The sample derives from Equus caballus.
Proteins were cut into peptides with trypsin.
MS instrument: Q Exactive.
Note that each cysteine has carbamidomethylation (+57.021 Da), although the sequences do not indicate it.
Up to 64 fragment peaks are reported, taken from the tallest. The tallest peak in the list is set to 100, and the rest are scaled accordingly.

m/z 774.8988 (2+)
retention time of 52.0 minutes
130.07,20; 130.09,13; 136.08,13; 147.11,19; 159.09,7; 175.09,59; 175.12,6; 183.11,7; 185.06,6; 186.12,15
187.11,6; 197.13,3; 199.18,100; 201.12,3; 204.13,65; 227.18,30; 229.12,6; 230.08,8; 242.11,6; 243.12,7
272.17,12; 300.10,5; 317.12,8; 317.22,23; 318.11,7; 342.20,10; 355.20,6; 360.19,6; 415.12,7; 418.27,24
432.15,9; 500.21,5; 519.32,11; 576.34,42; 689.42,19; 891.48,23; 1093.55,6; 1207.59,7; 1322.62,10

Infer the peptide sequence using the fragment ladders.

Precursor m/z = 774.8988, charge = 2+, neutral mass = 1547.783 Da.

The y series goes from the C-terminus, and its starting value is water plus a proton (19.018):
y1 147.11: +128.09 = K
y2 204.13: +57.02 = G
y3 317.22: +113.09 = L/I
y4 418.27: +101.05 = T
y5 519.32: +101.05 = T
y6 576.34: +57.02 = G
y7 689.42: +113.08 = L/I
y9 891.48: +202.06 = a gap that could be A + M, or D + S
y 1093.55: +202.07 = a gap that could be A + M, or D + S
y 1207.59: +114.04 = N
y 1322.62: +115.03 = D
From the last y ion up to MH+: 226.17 = possibly L/I + L/I

From the N-terminus, the b series, with one proton (1.007) as its origin:
b2 227.18: +226.17 = possibly L/I + L/I
b3 342.20: +115.02 = D

Together the steps give (226.17 Da)DN(202.07 Da)(202.06 Da)LGTTLGK, with each open stretch written as its mass. L = Leu or Ile.

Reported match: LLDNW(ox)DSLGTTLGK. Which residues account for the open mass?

- LL: calculated 226.168, observed 226.17
- W(ox): calculated 202.074, observed 202.07
- DS: calculated 202.059, observed 202.06
Whole peptide: calculated 1547.783 Da, measured 1547.783.

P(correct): 90%
Fragment annotation: y1-NH3 130.09, y1 147.11, imm W 159.09, internal SL-H2O 183.11, y2-H2O 186.12, y2-NH3 187.11, a2 199.18, internal SL 201.12, y2 204.13, b2 227.18, internal LD 229.12, internal DN 230.08, internal NW(ox) 317.12, y3 317.22, internal W(ox)D 318.11, b3 342.20, y4 418.27, internal DNW(ox) 432.15, y5 519.32, y6 576.34, y7 689.42, y9 891.48, y10 1093.55, y11 1207.59, y12 1322.62